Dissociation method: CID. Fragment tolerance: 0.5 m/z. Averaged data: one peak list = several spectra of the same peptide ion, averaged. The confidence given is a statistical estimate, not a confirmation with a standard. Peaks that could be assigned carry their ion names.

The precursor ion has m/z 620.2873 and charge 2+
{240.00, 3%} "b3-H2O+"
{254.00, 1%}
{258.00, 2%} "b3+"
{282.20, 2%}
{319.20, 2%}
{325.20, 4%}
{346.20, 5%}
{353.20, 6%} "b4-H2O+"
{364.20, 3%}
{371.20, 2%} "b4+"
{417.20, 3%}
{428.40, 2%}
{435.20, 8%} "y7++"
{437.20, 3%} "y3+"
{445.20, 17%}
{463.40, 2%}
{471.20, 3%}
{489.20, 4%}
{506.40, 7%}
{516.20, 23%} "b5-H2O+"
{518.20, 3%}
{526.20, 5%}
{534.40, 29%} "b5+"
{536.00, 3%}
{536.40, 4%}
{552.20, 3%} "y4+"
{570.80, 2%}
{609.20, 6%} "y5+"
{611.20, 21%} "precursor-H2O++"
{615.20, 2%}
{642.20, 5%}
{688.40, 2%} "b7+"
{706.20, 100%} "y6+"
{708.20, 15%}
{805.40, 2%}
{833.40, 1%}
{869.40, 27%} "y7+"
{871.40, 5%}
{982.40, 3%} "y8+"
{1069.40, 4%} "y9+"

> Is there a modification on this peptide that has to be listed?
Yes, namely oxidation on M9.

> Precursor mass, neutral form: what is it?
Take the m/z, subtract 1.00728, multiply what remains by 2, and you get 1238.560 Da.

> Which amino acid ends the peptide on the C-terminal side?
Arginine, symbol R.

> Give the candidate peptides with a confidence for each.
VASLYPGDM(ox)DR, confident

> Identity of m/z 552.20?
Peak m/z 552.20 -> y4+: the last 4 residues (DMDR), charge 1+.

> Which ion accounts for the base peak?
That peak, m/z 706.20, is y6+: the last 6 residues (PGDMDR), charge 1+.

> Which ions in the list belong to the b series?
b3, b4, b5 and b7.

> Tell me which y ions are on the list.
y3, y4, y5, y6, y7, y8 and y9.